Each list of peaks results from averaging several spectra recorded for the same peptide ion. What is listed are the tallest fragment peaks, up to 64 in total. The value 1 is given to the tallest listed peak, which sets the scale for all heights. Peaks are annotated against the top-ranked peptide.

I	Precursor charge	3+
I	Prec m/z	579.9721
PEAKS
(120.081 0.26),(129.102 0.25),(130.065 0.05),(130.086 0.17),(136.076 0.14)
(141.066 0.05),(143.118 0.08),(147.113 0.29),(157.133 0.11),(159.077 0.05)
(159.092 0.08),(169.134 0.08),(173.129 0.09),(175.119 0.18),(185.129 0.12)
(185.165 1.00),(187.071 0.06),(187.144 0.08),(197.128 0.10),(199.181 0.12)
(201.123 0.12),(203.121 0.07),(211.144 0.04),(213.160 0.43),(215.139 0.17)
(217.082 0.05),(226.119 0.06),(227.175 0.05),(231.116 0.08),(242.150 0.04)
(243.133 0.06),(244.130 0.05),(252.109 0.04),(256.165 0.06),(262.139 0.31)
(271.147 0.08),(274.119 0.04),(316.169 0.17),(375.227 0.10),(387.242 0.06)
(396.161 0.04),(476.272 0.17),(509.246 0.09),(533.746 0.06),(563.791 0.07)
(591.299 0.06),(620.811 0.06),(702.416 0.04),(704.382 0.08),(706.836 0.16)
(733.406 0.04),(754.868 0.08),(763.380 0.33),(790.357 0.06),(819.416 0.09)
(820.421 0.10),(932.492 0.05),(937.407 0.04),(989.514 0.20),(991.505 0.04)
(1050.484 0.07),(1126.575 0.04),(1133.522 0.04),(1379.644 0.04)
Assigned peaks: y1-H2O at 129.10 | y1-NH3 at 130.09 | y1 at 147.11 | a2 at 185.17 | internal TL-CO at 187.14 | internal TL-H2O at 197.13 | internal LL-CO at 199.18 | b2 at 213.16 | internal TL at 215.14 | internal DT at 217.08 | internal LL at 227.18 | y2-H2O at 244.13 | internal NH at 252.11 | y2 at 262.14 | y3 at 375.23 | y4 at 476.27 | y10 2+ at 563.79 | y5 at 591.30 | y11 2+ at 620.81 | y6 at 704.38 | y13 2+ at 706.84 | y14-NH3 2+ at 754.87 | y14 2+ at 763.38 | y7 at 819.42 | y8 at 932.49 | y9 at 989.51 | y10 at 1126.58
Candidates, best first:
1. VLLGDNHGLDIDTLDK, confident
Mods: none | Explained intensity: 62% | Protein's organism: Escherichia coli | Order not shown by the fragments: V1-L2, G4-D5

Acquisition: Species sampled: Escherichia coli. Precursors were fragmented using HCD.